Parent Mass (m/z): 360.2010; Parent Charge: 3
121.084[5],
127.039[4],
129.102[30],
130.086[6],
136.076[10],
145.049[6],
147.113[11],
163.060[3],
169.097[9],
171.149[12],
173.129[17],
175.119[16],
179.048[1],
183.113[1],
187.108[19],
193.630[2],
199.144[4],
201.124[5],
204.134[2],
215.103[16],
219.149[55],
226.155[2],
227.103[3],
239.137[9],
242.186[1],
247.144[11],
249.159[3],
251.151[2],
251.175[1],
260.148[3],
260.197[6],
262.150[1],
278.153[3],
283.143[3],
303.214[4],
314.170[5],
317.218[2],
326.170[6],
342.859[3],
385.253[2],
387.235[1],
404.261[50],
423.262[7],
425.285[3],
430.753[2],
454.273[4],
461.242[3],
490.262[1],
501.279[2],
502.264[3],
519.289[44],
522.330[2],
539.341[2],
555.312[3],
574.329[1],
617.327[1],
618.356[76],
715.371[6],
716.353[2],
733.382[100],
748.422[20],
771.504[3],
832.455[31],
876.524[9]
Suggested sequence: FVVDVDTKR (confidence 0.99)
Modified residues: none; From protein: Glycerol-3-phosphate 1-O-acyltransferase (PF3D7_1212500, Q8I5S7); Neutral mass: 1077.581 Da; Residues the ladder does not order: F1-V2
Explained peaks: 171.149 [int(VV-CO)], 175.119 [y1+], 187.108 [int(VD-CO)], 193.630 [y3-H2O++], 199.144 [int(VV)], 215.103 [int(VD)], 219.149 [a2+], 247.144 [b2+], 260.148 [y4++], 278.153 [y7+++], 303.214 [y2+], 314.170 [int(VVD)], 387.235 [y3-NH3+], 404.261 [y3+], 461.242 [b4+], 501.279 [y4-H2O+], 502.264 [y4-NH3+], 519.289 [y4+], 618.356 [y5+], 715.371 [y6-H2O+], 716.353 [y6-NH3+], 733.382 [y6+], 832.455 [y7+]

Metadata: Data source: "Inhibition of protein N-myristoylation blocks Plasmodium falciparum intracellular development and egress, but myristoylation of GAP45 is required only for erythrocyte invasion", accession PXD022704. This one is from Plasmodium falciparum 3D7. The proteins were cleaved with trypsin. The experiment used Q Exactive as its mass spectrometer.